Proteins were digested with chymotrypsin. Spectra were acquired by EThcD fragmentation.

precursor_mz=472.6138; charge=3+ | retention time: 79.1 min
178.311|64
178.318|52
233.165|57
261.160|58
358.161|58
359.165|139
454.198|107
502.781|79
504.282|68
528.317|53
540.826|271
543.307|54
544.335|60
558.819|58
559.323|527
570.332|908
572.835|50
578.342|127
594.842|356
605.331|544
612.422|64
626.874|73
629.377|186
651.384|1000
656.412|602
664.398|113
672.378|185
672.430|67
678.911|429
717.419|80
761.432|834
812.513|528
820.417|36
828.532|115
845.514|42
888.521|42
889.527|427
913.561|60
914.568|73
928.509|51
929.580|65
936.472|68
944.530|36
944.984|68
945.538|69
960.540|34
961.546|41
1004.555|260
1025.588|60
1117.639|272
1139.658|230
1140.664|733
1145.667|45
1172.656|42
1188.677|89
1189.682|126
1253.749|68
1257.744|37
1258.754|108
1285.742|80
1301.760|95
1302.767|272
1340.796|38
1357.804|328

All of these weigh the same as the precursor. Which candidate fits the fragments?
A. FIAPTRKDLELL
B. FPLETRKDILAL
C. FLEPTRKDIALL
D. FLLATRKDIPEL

(C)

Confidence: 99%
Labelled peaks: 233.17 a2+, 261.16 b2+, 502.78 c8++, 504.28 c4+, 528.32 z5+, 544.34 y5+, 559.32 c9++, 570.33 z10++, 578.34 y10++, 594.84 c10++, 605.33 c5+, 626.87 z11++, 651.38 c11++, 656.41 z6+, 672.43 y6+, 761.43 c6+, 812.51 z7+, 828.53 y7+, 888.52 c7-H+, 889.53 c7+, 913.56 z8+, 914.57 z8+H+, 929.58 y8+, 1004.56 c8+, 1117.64 c9+, 1139.66 z10+, 1140.66 z10+H+, 1188.68 c10+, 1189.68 c10+ M+1, 1253.75 z11+H+, 1301.76 c11+